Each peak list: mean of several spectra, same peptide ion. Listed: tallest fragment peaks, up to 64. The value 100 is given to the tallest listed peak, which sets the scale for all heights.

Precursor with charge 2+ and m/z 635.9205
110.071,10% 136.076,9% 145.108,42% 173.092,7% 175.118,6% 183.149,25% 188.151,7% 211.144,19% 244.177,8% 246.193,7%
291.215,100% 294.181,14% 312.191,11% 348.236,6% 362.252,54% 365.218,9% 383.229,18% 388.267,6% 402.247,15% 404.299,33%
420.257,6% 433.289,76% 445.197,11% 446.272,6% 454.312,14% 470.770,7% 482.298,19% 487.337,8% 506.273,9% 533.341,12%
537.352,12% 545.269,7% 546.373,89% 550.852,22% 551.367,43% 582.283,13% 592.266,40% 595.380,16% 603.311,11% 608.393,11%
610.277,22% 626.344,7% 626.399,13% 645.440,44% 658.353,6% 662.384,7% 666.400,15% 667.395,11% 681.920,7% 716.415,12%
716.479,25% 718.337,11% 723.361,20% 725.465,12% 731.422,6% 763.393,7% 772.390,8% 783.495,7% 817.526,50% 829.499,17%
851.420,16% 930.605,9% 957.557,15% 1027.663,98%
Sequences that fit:
1) (+144.10)-VPITAVIAAK(+144.10): almost certain
Modified residues: an iTRAQ 4-plex tag on the N-terminus and an iTRAQ 4-plex tag on K10
Chemical formula: C54[13C]6H107N13[15N]2O14
Calculated mass: 1269.8264 Da
Matched intensity: 61%
Peak annotations:
| m/z | ion |
|---|---|
| 291.22 | y1 |
| 362.25 | y2 |
| 433.29 | y3 |
| 546.37 | y4 |
| 645.44 | y5 |
| 716.48 | y6 |
| 817.53 | y7 |
| 930.61 | y8 |
| 1027.66 | y9 |
| 244.18 | b1 |
| 454.31 | b3 |
| 626.40 | b5 |
| 725.47 | b6 |
| 537.35 | b4-H2O |
| 608.39 | b5-H2O |
| 173.09 | int. TA |
| 183.15 | int. PI-CO |
| 211.14 | int. PI |
| 294.18 | int. PIT-H2O |
| 312.19 | int. PIT |
| 383.23 | int. PITA |
| 482.30 | int. PITAV |
| 595.38 | int. PITAVI |
| 145.11 | cleaved tag |

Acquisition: Organism: Plasmodium falciparum. These are HCD spectra.